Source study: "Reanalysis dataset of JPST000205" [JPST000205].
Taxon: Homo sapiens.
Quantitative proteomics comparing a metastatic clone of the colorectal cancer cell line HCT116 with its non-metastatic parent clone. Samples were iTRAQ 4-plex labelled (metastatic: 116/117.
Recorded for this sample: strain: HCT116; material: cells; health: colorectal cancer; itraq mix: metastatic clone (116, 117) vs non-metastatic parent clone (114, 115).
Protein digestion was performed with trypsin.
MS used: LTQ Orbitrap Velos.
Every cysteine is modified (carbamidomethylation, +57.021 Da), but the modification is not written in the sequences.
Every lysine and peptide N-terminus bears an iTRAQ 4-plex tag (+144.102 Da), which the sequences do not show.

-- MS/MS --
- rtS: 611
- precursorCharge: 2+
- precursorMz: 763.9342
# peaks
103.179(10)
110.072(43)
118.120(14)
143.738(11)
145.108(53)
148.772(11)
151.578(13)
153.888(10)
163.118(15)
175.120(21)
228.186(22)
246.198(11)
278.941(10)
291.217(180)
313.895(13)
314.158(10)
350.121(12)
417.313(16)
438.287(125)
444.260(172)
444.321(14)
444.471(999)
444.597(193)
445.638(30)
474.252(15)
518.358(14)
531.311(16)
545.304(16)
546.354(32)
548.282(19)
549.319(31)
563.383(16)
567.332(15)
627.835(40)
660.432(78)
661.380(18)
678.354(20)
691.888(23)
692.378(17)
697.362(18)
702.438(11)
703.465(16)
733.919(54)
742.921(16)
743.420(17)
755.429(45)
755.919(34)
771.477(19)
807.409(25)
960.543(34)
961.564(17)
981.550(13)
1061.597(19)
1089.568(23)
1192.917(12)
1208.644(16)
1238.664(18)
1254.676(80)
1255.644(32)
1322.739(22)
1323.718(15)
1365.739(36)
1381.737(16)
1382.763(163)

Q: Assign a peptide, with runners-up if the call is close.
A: KEREEEFK
How sure: 0.99

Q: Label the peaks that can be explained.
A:
- y1+, 291.22
- y2+, 438.29
- precursor-NH3++, 755.43
- b5+, 960.54
- b2+, 546.35
- y3-H2O+, 549.32
- y5-H2O+, 807.41
- b6++, 545.30
- b1+, 417.31
- y3+, 567.33
- a2+, 518.36

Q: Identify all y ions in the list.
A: y1, y2 and y3.

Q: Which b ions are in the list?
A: b1, b2, b5 and b6.